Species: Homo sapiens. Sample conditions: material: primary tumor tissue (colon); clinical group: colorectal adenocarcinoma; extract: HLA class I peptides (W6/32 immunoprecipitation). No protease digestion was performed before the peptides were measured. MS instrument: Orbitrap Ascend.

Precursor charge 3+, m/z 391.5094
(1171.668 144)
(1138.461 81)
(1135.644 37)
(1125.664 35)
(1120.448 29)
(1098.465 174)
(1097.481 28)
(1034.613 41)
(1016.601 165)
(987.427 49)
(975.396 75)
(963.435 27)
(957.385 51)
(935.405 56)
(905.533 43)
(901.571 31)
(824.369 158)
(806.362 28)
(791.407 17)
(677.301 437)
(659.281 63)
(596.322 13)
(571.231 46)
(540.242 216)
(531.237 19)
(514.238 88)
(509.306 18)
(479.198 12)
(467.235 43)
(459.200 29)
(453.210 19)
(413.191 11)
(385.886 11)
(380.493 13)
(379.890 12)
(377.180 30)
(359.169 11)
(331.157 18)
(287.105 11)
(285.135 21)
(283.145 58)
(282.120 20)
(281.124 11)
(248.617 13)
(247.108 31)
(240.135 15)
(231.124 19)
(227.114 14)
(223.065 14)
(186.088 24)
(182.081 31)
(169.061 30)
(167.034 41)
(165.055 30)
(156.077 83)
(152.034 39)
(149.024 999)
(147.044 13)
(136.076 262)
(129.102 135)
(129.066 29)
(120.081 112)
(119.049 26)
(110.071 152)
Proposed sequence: GQYFHSRDY (confidence 99%)
PTMs: none | Molecular formula: C53H69N15O16 | Theoretical neutral mass: 1171.5047 Da | Precursor error: +1.4 ppm | Intensity explained: 38% | Bonds covered: 6 of 8 | Protein match: Flavin-containing monooxygenase 5 (FMO5, P49326) | Protein positions: 169-177
Peak annotations:
677.301: y5
136.076: imm Y
540.242: y4
1098.465: y8-NH3
824.369: y6
110.071: imm H
120.081: imm F
987.427: y7
182.081: y1
169.061: b2-NH3
806.362: y6-H2O
1097.481: y8-H2O
186.088: b2
453.210: y3
359.169: internal SRD